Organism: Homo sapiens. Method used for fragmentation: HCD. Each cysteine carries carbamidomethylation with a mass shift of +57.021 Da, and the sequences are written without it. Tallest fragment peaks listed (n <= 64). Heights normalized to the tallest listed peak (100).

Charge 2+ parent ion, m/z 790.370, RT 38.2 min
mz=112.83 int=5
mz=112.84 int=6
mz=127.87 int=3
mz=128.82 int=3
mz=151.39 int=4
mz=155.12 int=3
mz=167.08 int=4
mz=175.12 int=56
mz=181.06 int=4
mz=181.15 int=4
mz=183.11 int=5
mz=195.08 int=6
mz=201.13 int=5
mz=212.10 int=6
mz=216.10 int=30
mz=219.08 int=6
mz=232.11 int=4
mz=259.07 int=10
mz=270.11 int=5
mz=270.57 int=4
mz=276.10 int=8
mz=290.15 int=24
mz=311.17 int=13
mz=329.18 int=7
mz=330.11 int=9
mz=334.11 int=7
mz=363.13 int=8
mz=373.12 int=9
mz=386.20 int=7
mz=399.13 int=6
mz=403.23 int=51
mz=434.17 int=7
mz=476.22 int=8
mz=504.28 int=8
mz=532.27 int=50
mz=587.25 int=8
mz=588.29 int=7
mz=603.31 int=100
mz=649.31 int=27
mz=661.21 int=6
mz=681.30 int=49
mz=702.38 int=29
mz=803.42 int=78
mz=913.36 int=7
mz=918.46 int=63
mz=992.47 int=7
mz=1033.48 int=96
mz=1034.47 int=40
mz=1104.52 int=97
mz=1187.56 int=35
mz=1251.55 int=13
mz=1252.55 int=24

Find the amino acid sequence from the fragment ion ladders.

Precursor record: m/z 790.370 | charge 2+ | neutral mass 1578.725 Da.

In the y series, reading runs from the C-terminus and begins at water plus a proton (19.018):
y1 175.12: +156.10 = R
y2 290.15: +115.03 = D
y3 403.23: +113.08 = L/I
y4 532.27: +129.04 = E
y5 603.31: +71.04 = A
y6 702.38: +99.07 = V
y7 803.42: +101.04 = T
y8 918.46: +115.04 = D
y9 1033.48: +115.02 = D
y10 1104.52: +71.04 = A
y11 1251.55: +147.03 = M(+15.99)
Remainder from the last y ion to MH+: 328.18 = an unread stretch

b series, N-terminal end first, starting from the mass of a proton (1.007):
b2 201.13: +200.12 = tentatively L/I + S, or T + V, order unknown
b3 329.18: +128.05 = Q
b4 476.22: +147.04 = M(+15.99)

Combined: [200.12 Da]QM(+15.99)ADDTVAELDR. These steps give only the mass of each gap. Any L could be I.

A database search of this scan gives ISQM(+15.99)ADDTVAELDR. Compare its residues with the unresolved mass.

200.12 = IS (calculated 200.116)
The whole peptide comes to 1578.720 Da, against 1578.725 measured.

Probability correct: 0.99
Identified fragments: {"y(1) +R": 175.12, "y(2) +D": 290.15, "y(3) +L": 403.23, "y(4) +E": 532.27, "y(5) +A": 603.31, "y(6) +V": 702.38, "y(7) +T": 803.42, "y(8) +D": 918.46, "y(9) +D": 1033.48, "y(10) +A": 1104.52, "y(11) +M(+15.99)": 1251.55, "b(2) +IS": 201.13, "b(3) +Q": 329.18, "b(4) +M(+15.99)": 476.22, "y(3)-NH3": 386.20, "y(11)-CH4SO": 1187.56, "y(12)-H2O²⁺": 681.30, "b(2)-H2O": 183.11, "b(3)-H2O": 311.17, "int SQ": 216.10, "int M(+15.99)A": 219.08, "int QM(+15.99)": 276.10, "int M(+15.99)AD": 334.11, "int SQM(+15.99)": 363.13, "int SQM(+15.99)A": 434.17}